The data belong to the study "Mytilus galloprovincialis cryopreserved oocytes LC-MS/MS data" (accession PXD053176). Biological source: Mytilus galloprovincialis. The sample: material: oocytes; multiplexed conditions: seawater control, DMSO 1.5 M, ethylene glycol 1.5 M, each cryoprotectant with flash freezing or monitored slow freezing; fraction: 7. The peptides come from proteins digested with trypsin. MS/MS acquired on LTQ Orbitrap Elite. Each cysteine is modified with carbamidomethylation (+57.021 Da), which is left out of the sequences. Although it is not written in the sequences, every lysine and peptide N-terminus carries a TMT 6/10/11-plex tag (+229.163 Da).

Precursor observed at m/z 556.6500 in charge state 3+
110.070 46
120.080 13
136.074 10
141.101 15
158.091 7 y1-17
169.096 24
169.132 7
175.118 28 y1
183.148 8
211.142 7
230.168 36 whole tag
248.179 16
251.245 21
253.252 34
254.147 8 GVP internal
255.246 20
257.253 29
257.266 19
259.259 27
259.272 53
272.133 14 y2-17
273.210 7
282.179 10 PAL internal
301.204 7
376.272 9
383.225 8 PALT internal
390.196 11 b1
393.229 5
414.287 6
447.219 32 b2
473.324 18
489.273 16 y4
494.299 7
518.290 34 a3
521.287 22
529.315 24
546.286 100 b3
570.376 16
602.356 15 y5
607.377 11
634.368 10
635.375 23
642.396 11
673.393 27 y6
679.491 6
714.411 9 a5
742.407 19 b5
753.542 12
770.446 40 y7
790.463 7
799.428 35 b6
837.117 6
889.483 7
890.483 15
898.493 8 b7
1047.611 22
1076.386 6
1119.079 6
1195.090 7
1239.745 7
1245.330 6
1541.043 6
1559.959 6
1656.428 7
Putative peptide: CGVPVGVPALTVNR
Confidence: almost certain
Alternative assignments: -
Modifications: only the fixed ones | Precursor mass error: -6.6 ppm | Share of listed intensity explained: 41% | Cleavages seen: 10 of 13